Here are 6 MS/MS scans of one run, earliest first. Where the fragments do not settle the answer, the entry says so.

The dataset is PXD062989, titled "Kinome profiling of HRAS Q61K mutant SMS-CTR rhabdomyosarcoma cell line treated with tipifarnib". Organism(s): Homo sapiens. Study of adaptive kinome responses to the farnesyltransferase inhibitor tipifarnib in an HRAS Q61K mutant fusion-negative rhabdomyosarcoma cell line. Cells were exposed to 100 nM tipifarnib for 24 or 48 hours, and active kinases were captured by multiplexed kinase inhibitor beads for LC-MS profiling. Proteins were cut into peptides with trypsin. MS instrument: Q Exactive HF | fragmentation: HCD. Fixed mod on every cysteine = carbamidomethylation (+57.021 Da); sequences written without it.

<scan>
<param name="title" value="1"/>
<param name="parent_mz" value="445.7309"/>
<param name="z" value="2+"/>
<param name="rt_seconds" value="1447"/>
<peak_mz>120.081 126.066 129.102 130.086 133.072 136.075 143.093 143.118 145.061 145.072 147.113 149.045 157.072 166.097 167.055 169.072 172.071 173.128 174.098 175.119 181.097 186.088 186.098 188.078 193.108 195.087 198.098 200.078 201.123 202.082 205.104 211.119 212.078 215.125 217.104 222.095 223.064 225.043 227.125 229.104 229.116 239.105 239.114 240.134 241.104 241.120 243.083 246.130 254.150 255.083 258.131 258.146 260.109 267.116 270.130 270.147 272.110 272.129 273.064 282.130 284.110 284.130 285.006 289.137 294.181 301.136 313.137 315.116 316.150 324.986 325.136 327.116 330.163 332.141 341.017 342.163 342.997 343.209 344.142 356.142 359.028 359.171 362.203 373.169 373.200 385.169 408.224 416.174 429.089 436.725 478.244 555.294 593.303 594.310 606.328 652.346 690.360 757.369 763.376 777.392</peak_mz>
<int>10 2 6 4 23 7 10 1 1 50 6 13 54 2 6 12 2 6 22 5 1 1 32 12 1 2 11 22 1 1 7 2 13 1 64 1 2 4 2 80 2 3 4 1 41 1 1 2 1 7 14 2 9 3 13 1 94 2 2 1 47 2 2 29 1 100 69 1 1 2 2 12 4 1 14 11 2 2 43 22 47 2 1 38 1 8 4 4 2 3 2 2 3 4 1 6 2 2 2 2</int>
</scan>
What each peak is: F immonium = 120.081 | y1-H2O = 129.102 | y1-NH3 = 130.086 | y1 = 147.113 | a2 = 211.119 | b2 = 239.114 | y2 = 294.181 | y4 = 408.224 | precursor-H2O++ = 436.725 | y5 = 555.294 | y6 = 652.346
Rank 1: HTPFGGFK, probability 55% / another sequence or form, probability 45%
Observed mass: 889.447 Da

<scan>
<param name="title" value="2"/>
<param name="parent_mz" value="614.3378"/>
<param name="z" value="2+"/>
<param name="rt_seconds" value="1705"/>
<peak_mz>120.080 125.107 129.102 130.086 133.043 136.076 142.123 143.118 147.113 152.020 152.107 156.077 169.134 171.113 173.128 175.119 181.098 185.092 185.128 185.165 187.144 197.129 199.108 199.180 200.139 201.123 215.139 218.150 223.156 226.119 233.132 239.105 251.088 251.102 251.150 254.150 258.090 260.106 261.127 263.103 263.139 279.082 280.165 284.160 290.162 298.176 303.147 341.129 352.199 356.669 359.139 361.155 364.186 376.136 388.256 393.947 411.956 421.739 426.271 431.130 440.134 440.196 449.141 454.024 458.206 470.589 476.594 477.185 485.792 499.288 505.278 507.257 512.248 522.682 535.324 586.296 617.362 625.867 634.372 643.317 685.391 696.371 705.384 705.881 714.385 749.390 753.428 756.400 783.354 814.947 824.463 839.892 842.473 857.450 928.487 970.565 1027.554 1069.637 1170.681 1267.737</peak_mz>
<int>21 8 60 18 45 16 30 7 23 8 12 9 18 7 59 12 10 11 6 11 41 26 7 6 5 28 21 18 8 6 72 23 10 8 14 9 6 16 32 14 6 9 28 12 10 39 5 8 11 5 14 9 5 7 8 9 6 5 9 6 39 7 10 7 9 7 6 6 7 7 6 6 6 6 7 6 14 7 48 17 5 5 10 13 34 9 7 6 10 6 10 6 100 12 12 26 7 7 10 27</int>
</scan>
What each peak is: a2 = 173.128 | y1 = 175.119 | b2 = 201.123 | y10-H2O++ = 505.278 | y5 = 586.296 | y6 = 643.317 | y7 = 756.400 | y8 = 857.450 | y9 = 928.487 | y10 = 1027.554
Rank 1: TVVATLGQGPER, probability 90%
Precursor mass error: -0.7 ppm | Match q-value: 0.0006 | Observed mass: 1226.661 Da

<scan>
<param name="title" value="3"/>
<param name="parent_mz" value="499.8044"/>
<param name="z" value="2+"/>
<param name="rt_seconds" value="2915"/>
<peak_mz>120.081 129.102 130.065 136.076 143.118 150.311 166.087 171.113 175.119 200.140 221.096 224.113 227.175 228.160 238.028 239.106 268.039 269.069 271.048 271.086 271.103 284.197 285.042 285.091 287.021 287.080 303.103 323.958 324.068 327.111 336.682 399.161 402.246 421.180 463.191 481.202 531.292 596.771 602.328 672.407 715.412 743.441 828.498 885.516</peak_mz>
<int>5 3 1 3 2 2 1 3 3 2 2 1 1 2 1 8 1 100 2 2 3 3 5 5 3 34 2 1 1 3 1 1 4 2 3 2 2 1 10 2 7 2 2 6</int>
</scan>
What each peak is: a2 = 143.118 | b2 = 171.113 | y1 = 175.119 | b3 = 284.197 | y4 = 402.246 | y5 = 531.292 | y6 = 602.328 | y7 = 715.412 | y8 = 828.498 | y9 = 885.516
Rank 1: IGLLAEAGVR, probability 99%
Precursor mass error: +2.2 ppm | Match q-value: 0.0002 | Observed mass: 997.594 Da

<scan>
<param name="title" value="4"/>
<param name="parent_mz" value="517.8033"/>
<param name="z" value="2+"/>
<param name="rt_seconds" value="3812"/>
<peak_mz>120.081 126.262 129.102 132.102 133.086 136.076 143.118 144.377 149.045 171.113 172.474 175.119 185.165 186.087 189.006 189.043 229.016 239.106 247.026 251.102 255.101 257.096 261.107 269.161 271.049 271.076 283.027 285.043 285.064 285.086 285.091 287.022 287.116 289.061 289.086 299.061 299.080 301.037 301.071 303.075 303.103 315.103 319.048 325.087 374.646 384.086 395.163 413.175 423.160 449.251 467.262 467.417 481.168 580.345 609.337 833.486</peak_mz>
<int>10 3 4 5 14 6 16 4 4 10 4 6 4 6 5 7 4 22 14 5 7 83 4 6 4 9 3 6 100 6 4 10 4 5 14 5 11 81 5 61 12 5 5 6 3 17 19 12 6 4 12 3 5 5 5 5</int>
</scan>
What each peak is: y1 = 132.102 | a2 = 143.118 | b2 = 171.113 | y2 = 269.161 | y4-H2O = 449.251 | y4 = 467.262 | y5 = 580.345
Rank 1: GIGQVLPTHL, probability 75% / another sequence or form, probability 25%
Observed mass: 1033.592 Da

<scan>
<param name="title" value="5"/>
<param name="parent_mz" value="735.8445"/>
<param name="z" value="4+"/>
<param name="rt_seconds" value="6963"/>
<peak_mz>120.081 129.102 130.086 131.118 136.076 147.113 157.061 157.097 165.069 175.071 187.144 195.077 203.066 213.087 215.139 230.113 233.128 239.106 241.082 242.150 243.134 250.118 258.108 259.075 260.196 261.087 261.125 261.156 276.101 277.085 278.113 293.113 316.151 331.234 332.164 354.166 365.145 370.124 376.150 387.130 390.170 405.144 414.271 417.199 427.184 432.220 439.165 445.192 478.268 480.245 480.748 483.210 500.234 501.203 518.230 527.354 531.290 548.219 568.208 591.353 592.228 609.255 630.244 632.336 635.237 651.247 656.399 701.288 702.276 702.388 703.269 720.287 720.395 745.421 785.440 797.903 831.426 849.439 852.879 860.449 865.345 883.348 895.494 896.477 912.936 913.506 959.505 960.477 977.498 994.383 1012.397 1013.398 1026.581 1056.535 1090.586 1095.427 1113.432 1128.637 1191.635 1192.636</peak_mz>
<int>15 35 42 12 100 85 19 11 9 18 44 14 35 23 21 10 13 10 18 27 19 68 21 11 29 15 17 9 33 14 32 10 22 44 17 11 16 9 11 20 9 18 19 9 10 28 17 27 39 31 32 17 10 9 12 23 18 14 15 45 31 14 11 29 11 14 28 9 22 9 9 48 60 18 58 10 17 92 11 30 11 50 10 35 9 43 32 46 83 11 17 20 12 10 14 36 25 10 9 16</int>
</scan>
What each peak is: y1-H2O = 129.102 | y1-NH3 = 130.086 | Y immonium = 136.076 | y1 = 147.113 | a2 = 250.118 | b2-NH3 = 261.087 | y2 = 261.156 | b2 = 278.113 | b3 = 365.145 | y4 = 432.220 | internal TIDD = 445.192 | y5 = 531.290 | y6 = 632.336 | y7 = 745.421 | y14++ = 797.903 | y8 = 860.449 | y16++ = 912.936 | y17-H2O++ = 960.477
Rank 1: NYSPYYNTIDDLKDQIVDLTVGNNK with a calcium ion in place of two protons (+37.947 Da) (unlocalised), probability 90%
Observed mass: 2939.349 Da

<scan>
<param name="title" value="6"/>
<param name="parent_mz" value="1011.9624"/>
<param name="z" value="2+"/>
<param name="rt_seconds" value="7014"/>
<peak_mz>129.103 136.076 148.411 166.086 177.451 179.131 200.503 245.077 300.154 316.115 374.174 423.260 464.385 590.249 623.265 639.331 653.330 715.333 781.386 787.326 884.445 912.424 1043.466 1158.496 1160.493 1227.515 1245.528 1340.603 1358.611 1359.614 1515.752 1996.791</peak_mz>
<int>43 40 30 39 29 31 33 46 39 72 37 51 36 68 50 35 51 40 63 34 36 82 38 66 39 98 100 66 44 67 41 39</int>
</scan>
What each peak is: y1 = 166.086 | internal DE = 245.077 | internal LAD = 300.154 | internal ADE = 316.115 | b11++ = 623.265 | b6 = 653.330 | b7 = 781.386 | b8 = 912.424 | b9 = 1043.466 | b10 = 1158.496 | b11-H2O = 1227.515 | b11 = 1245.528 | b12-H2O = 1340.603 | b12 = 1358.611 | b12 iso1 = 1359.614
Rank 1: HLLSSDQMMDSILADEAF, probability 90%
Precursor mass error: +1.4 ppm | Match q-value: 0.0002 | Observed mass: 2021.910 Da